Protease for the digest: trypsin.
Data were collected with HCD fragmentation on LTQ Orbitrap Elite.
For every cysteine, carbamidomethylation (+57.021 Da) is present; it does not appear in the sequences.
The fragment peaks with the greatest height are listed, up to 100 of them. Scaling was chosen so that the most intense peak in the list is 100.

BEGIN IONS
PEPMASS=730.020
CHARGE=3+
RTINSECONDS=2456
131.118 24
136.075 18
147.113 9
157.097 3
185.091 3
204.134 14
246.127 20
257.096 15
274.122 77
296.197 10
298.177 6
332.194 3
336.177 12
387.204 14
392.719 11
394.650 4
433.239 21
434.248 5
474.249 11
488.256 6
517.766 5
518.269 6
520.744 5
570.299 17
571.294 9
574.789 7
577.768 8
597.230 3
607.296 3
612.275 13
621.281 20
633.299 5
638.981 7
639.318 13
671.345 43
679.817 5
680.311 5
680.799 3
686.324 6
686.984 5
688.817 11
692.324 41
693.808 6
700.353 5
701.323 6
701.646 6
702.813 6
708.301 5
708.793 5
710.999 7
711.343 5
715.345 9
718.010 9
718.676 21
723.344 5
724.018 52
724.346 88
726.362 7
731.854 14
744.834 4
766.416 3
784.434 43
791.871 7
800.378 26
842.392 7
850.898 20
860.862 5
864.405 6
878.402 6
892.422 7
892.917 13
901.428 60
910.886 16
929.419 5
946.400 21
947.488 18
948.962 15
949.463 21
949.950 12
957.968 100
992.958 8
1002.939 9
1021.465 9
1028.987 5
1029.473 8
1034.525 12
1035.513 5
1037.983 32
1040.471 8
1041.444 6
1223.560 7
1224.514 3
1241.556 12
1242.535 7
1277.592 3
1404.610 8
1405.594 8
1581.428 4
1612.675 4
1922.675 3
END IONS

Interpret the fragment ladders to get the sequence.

For precursor m/z 730.020 and charge 3+: neutral mass 2187.038 Da.

From a start of water plus a proton (19.018), the y ions read from the C-terminal end:
y1 147.113: +128.095 = K
y2 204.134: +57.021 = G
y3 332.194: +128.060 = Q
y4 433.239: +101.045 = T
y5 570.299: +137.060 = H
y6 671.345: +101.046 = T
y7 784.434: +113.089 = L/I
y8 947.488: +163.054 = Y
y9 1034.525: +87.037 = S
y11 1277.592: +243.067 = a gap consistent with D + Q, or E + N
Gap between the last y ion and the whole peptide (MH+): 910.45 = an unresolved gap

b ions: N-terminus first, starting mass one proton (1.007):
b2 274.122: +273.115 = a gap consistent with C(+57.02) + L/I, or S + W
b3 387.204: +113.082 = L/I
b4 488.256: +101.052 = T
b6 726.362: +238.106 = a gap consistent with H + T
b 1040.471: +314.109 = an unresolved gap
b 1241.556: +201.085 = a gap consistent with N + S
b 1404.610: +163.054 = Y

Between the cleavages of b 726.362 and y 1277.592, by the precursor mass: 185.10 = a gap consistent with A + N, or G + K, or G + Q
Between the cleavages of b 1040.471 and y 1277.592, by the precursor mass: 129.01 = E
Between the cleavages of b 1040.471 and y 1034.525, by the precursor mass: 114.06 = N

What the steps support is (273.115 Da)LT(238.106 Da)(185.10 Da)ENSYLTHTQGK; they leave the rest open. I and L are not distinguished.

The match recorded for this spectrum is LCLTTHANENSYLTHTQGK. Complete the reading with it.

273.115: LC(+57.02), 273.115 by calculation
238.106: TH, 238.107 by calculation
185.10: AN, 185.080 by calculation
Calculated mass 2187.038 Da; observed 2187.038 Da.

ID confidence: 99%
Fragment annotation: 136.075 is imm Y, 147.113 is y1, 204.134 is y2, 246.127 is a2, 274.122 is b2, 332.194 is y3, 336.177 is y6++, 387.204 is b3, 392.719 is y7++, 433.239 is y4, 474.249 is y8++, 488.256 is b4, 517.766 is y9++, 518.269 is y9++ 13C, 520.744 is b9++, 570.299 is y5, 571.294 is b5-H2O, 574.789 is y10++, 577.768 is b10++, 612.275 is b11-H2O++, 621.281 is b11++, 638.981 is y17+++, 639.318 is y11++, 671.345 is y6, 692.324 is y18+++, 693.808 is b12-H2O++, 702.813 is b12++, 723.344 is y13-NH3++, 724.018 is precursor-H2O+++, 724.346 is precursor-NH3+++, 726.362 is b6, 731.854 is y13++, 766.416 is y7-H2O, 784.434 is y7, 791.871 is y14-NH3++, 800.378 is y14++, 842.392 is y15-NH3++, 850.898 is y15++, 878.402 is b15++, 892.422 is y16-H2O++, 892.917 is y16-NH3++, 901.428 is y16++, 947.488 is y8, 948.962 is y17-H2O++, 949.463 is y17-NH3++, 957.968 is y17++, 992.958 is b17++, 1021.465 is b18++, 1028.987 is y18-H2O++, 1029.473 is y18-NH3++, 1034.525 is y9, 1037.983 is y18++, 1040.471 is b9, 1223.560 is b11-H2O, 1224.514 is b11-NH3, 1241.556 is b11, 1277.592 is y11, 1404.610 is b12